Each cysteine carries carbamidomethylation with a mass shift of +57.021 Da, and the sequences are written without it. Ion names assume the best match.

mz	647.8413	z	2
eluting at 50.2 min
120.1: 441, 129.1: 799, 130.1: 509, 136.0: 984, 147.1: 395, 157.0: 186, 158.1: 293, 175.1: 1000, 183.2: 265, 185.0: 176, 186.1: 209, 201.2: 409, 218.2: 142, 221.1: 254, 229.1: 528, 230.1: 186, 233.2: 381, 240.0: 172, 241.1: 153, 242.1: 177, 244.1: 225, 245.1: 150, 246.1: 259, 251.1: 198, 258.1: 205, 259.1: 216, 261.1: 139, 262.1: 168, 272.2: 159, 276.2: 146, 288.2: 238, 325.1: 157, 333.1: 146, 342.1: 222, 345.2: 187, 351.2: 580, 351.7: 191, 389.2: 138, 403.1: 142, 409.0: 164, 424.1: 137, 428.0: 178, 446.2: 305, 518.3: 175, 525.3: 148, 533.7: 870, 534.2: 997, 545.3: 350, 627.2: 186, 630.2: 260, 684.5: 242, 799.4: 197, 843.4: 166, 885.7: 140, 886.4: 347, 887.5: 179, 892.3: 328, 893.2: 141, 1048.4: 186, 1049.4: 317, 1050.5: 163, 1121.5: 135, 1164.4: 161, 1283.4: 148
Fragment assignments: 175.1 = y1; 246.1 = y2; 345.2 = y3; 446.2 = y4; 545.3 = y5; 351.2 = y6(2+); 534.2 = y9(2+); 229.1 = b2; 1049.4 = b9; 157.0 = y1-H2O; 158.1 = y1-NH3; 799.4 = y7-NH3; 886.4 = y8-NH3; 201.2 = a2; 136.0 = imm Y; 887.5 = y8-NH3 iso1; 1050.5 = b9 iso1
Candidate peptides:
1) LDYSDRVTVAR | high
Matched intensity: 40%
Bonds covered: 7 of 10
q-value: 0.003
From protein: UDP-N-acetylmuramoyl-L-alanyl-D-glutamate--2,6-diaminopimelate ligase (murE, Q8X9Z2)
Neutral mass: 1293.668 Da

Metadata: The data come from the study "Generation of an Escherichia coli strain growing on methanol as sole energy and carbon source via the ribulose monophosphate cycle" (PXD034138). Sample from Escherichia coli. Sample conditions: material: cells. Proteins were proteolysed with trypsin. Note that the instrument was Orbitrap Fusion Lumos. Fragments were measured at unit resolution, so match them within 0.5 m/z.